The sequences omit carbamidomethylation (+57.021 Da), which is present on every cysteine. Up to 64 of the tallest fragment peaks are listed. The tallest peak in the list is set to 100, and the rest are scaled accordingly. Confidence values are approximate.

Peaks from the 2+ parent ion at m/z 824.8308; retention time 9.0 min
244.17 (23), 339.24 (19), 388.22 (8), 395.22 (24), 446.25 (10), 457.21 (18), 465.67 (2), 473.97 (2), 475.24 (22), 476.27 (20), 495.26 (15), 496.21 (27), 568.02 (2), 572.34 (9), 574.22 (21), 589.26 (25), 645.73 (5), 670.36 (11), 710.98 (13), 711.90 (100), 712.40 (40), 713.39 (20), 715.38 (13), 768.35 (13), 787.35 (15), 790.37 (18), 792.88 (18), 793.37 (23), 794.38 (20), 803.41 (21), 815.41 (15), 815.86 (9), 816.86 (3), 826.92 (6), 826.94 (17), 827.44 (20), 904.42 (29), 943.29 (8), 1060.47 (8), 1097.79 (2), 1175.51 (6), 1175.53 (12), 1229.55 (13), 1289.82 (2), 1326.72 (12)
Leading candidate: DGGMLDEM[Oxidation]NHEDAAK
P(correct): 0.60
Alternative assignments: something else [0.40]
Measured neutral mass: 1647.647 Da
Identified fragments:
589.26 b6
457.21 y8-H2O²⁺ or b5-NH3
1175.53 y10
670.36 y6
446.25 a5
815.86 p-H2O²⁺
1060.47 y9
473.97 b5

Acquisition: The origin of the sample is Saccharomyces cerevisiae. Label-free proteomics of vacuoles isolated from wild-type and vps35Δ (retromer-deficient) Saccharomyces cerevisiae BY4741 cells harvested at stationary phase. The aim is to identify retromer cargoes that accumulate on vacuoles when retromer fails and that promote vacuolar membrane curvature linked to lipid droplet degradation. Proteins were digested with trypsin. The fragment scans are low resolution (about ±0.5 m/z).